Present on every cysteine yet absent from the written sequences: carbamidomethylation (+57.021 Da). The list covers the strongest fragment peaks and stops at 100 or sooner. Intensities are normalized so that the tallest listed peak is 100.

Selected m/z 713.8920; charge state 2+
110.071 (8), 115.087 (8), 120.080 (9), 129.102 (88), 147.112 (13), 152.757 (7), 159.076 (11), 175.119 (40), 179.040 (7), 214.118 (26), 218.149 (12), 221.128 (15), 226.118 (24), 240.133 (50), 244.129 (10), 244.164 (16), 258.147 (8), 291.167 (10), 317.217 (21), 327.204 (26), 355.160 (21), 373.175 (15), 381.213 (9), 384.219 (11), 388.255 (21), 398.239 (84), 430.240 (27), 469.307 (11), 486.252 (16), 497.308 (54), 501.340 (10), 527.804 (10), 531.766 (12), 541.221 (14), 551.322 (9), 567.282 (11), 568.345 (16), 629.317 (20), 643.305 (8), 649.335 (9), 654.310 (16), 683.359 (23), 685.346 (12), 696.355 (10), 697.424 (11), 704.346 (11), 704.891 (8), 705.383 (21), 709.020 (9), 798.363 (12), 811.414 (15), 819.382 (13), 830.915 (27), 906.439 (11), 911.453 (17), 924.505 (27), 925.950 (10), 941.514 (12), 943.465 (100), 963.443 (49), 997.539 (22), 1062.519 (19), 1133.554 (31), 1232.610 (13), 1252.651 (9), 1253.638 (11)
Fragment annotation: y1+ +R at 175.119, y4+ +PGT at 430.240, y9+ at 941.514, y10++ +I at 527.804, b3+ +AAT at 244.129, b4+ +E at 373.175, b5+ +I at 486.252, b10+ at 997.539, b13+ +PGT at 1252.651, y7-NH3+ at 683.359, y8-NH3+ at 811.414, y9-NH3+ at 924.505, b3-H2O+ at 226.118, b4-H2O+ at 355.160, a2+ at 115.087, parent-H2O++ at 704.891, parent-NH3++ at 705.383
Best match: AATEILQGGRPGTR
ID confidence: probable, 90%
PTMs: none
Formula: C59H103N21O20
Theoretical neutral mass: 1425.7688 Da
Precursor error: +0.4 ppm
Intensity explained: 24%
Backbone bonds with an ion: 5 of 13
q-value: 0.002

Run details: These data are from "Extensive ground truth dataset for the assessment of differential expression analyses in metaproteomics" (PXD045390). The protein sample was treated with trypsin for digestion. Fragmentation by HCD; spectra measured on Orbitrap Exploris 480.